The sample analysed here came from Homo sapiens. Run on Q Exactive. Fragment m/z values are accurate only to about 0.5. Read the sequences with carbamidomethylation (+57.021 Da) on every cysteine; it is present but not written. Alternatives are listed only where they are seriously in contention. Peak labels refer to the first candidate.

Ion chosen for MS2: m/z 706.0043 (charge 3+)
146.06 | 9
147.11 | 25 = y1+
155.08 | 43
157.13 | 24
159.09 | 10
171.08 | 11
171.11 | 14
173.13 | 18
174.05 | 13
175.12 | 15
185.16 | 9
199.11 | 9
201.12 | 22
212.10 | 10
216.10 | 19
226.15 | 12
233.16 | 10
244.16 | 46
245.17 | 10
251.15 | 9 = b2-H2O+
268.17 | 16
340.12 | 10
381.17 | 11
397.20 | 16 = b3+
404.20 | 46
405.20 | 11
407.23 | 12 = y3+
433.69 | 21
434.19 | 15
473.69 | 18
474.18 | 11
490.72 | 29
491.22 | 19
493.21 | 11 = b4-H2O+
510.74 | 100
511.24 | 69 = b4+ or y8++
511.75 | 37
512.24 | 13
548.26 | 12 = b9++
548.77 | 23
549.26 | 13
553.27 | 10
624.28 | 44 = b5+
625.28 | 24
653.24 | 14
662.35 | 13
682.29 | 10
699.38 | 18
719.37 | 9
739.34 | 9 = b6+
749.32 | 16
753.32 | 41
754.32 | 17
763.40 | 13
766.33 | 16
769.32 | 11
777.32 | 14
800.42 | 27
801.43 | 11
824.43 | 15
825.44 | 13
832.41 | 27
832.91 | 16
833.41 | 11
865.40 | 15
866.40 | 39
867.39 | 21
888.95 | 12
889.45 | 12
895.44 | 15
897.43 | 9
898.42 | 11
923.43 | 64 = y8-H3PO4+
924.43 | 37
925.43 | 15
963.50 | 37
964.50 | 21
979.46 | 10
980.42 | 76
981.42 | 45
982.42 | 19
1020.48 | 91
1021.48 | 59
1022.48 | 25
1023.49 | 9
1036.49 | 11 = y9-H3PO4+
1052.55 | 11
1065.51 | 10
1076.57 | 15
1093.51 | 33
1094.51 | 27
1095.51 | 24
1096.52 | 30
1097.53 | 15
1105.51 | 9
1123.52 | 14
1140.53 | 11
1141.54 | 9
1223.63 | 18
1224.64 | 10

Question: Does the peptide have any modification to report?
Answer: Yes; acetylation on the N-terminus and phosphorylation on S11.

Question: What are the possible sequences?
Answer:
1. (+42.01)-ILQNLDENLFS(+79.97)DGQLFK, probability 99%

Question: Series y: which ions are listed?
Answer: y1 and y3.

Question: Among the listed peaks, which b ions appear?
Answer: b3, b5, b6 and b9.

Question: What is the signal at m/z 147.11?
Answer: m/z 147.11 = y1+; the last residue (K), charge 1+.